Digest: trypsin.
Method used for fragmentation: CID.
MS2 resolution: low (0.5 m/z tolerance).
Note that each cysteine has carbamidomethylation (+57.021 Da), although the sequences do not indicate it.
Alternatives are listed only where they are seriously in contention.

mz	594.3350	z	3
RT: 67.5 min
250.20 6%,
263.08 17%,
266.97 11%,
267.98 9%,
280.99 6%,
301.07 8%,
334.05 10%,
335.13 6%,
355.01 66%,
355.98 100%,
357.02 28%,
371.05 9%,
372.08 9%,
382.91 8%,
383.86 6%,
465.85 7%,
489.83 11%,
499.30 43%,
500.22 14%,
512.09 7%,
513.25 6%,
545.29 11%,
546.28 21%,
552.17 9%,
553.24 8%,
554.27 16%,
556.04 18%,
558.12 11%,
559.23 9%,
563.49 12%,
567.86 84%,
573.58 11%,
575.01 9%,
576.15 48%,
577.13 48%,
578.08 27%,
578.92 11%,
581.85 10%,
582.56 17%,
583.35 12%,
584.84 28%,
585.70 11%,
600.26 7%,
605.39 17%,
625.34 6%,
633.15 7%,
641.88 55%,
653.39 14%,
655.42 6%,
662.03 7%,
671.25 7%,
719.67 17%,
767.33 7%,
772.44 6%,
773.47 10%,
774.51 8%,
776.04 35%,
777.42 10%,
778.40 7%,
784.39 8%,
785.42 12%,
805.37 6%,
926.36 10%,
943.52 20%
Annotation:
y5: 499.30
y5++: 250.20
y6 +T: 600.26
y8 +NA: 785.42
y10 +SA: 943.52
b5: 554.27
b6 +V: 653.39
b13++: 641.88
b10-H2O++: 489.83
b12-H2O++: 582.56
y5 iso1: 500.22
Match: VLLDIVNASANATPGLGR - fairly high, 90%
Formula: C77H133N23O25
Mass error: -0.6 ppm
Matched intensity: 20%
Cleavages seen: 6 of 17
Measured neutral mass: 1779.983 Da